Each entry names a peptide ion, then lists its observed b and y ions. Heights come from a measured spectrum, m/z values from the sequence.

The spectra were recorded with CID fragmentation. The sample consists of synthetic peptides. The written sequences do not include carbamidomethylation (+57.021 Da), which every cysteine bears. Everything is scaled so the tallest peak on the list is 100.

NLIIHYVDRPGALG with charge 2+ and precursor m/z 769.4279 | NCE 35
228.134 = 4% (b2);
341.218 = 39% (b3);
343.185 = 1% (y7²⁺);
392.719 = 1% (y8²⁺);
414.235 = 21% (y5);
454.302 = 8% (b4);
542.780 = 29% (y10²⁺);
570.336 = 41% (y6);
591.361 = 25% (b5);
599.322 = 33% (y11²⁺);
611.341 = 3% (b10²⁺);
639.851 = 5% (b11²⁺);
655.864 = 47% (y12²⁺);
675.370 = 28% (b12²⁺);
685.363 = 28% (y7);
712.406 = 7% (y13²⁺);
731.912 = 100% (b13²⁺);
754.425 = 19% (b6);
784.431 = 48% (y8);
853.493 = 12% (b7);
947.495 = 76% (y9);
968.520 = 27% (b8);
1084.553 = 90% (y10);
1124.621 = 29% (b9);
1197.637 = 45% (y11);
1310.722 = 6% (y12)

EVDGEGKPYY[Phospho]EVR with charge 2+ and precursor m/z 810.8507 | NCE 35
274.187 = 10% (y2);
401.167 = 4% (b4);
403.230 = 4% (y3);
453.691 = 3% (y6²⁺);
488.225 = 2% (b9²⁺);
517.739 = 1% (y7²⁺);
530.209 = 5% (b5);
546.250 = 14% (y8²⁺);
587.231 = 3% (b6);
610.771 = 2% (y9²⁺);
639.282 = 68% (y10²⁺);
646.260 = 4% (y4);
696.795 = 24% (y11²⁺);
715.326 = 7% (b7);
723.795 = 3% (b12²⁺);
746.329 = 18% (y12²⁺);
906.376 = 100% (y6);
1034.471 = 6% (y7);
1091.492 = 23% (y8);
1218.471 = 1% (b10);
1347.514 = 6% (b11);
1446.583 = 2% (b12)

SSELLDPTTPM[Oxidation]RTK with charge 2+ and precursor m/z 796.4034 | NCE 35
304.114 = 4% (b3);
417.198 = 9% (b4);
474.253 = 6% (y8²⁺);
530.282 = 8% (b5);
531.766 = 2% (y9²⁺);
588.308 = 1% (y10²⁺);
645.309 = 29% (b6);
648.350 = 13% (y5);
709.371 = 2% (y12²⁺);
742.362 = 2% (b7);
749.397 = 5% (y6);
843.409 = 2% (b8);
850.445 = 2% (y7);
944.457 = 5% (b9);
947.498 = 100% (y8);
1062.525 = 14% (y9);
1175.609 = 3% (y10);
1445.694 = 2% (b13)

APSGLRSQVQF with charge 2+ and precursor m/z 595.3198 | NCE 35
256.129 = 2% (b3);
294.145 = 11% (y2);
313.151 = 2% (b4);
393.213 = 4% (y3);
399.217 = 4% (b8²⁺);
426.235 = 4% (b5);
439.248 = 2% (y7²⁺);
448.751 = 11% (b9²⁺);
467.759 = 1% (y8²⁺);
511.275 = 4% (y9²⁺);
512.780 = 100% (b10²⁺);
521.272 = 14% (y4);
559.801 = 27% (y10²⁺);
582.336 = 7% (b6);
608.304 = 1% (y5);
669.368 = 2% (b7);
764.405 = 8% (y6);
797.426 = 14% (b8);
877.489 = 3% (y7);
896.495 = 50% (b9);
934.510 = 4% (y8);
1021.543 = 9% (y9);
1024.553 = 4% (b10)

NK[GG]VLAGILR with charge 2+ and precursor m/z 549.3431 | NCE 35
175.119 = 4% (y1);
288.203 = 13% (y2);
321.719 = 4% (y6²⁺);
357.188 = 44% (b2);
371.253 = 4% (y7²⁺);
401.287 = 3% (y3);
456.257 = 35% (b3);
458.309 = 36% (y4);
462.287 = 2% (b8²⁺);
492.322 = 57% (y8²⁺);
529.346 = 43% (y5);
569.341 = 13% (b4);
640.378 = 15% (b5);
642.430 = 75% (y6);
697.399 = 3% (b6);
741.498 = 100% (y7);
810.483 = 10% (b7);
923.567 = 6% (b8);
983.636 = 2% (y8)

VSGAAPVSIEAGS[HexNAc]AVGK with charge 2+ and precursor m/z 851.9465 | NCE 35
315.166 = 1% (b4);
374.240 = 1% (y4);
386.203 = 13% (b5);
582.325 = 4% (b7);
721.373 = 3% (y6);
782.441 = 4% (b9);
792.410 = 1% (y7);
911.483 = 3% (b10);
921.452 = 4% (y8);
982.520 = 3% (b11);
1034.536 = 1% (y9);
1121.568 = 3% (y10);
1317.690 = 16% (y12);
1388.727 = 1% (y13);
1499.759 = 100% (b15)

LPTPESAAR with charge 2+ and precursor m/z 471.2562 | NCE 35
175.119 = 1% (y1);
211.144 = 11% (b2);
246.156 = 1% (y2);
312.192 = 20% (b3);
315.664 = 22% (y6²⁺);
317.193 = 2% (y3);
366.188 = 40% (y7²⁺);
404.225 = 10% (y4);
414.714 = 77% (y8²⁺);
533.268 = 9% (y5);
538.287 = 2% (b5);
630.321 = 100% (y6);
731.368 = 41% (y7);
828.421 = 6% (y8)